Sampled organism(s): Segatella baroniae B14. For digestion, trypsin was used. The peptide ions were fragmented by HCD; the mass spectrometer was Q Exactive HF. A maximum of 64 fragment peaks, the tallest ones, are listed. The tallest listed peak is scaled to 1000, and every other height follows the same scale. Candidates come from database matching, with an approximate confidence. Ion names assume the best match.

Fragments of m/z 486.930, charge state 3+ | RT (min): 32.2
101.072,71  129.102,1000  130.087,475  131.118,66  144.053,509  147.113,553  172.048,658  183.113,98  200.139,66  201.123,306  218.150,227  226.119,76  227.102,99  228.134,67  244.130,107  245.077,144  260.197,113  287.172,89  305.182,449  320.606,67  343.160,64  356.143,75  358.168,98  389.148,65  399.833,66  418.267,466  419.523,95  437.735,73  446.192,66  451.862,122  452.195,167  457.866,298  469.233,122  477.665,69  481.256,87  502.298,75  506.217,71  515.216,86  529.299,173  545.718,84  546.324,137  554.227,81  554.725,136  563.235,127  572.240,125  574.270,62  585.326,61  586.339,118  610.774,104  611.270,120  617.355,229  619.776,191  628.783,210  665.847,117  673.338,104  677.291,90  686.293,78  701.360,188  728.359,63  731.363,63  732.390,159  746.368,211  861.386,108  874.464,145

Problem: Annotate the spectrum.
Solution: y1-H2O 129.102 | y1 147.113 | y1-NH3 130.087 | y6 746.368 | y7 874.464 | b4-NH3 469.233 | y11 2+ 665.847 | y2 260.197 | b2 244.130 | b2-NH3 227.102 | precursor-NH3 3+ 481.256 | b2-H2O 226.119 | y4 502.298 | b3-NH3 356.143 | y7 2+ 437.735 | immonium Q 101.072 | y6-H2O 728.359 | b5 585.326

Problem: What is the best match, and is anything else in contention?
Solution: KDELVKEDNQLK, almost certain

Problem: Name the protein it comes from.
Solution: Putative TonB protein (PBR_1105, D8E015), residues 120 to 131.

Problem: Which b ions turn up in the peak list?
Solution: b2 and b5.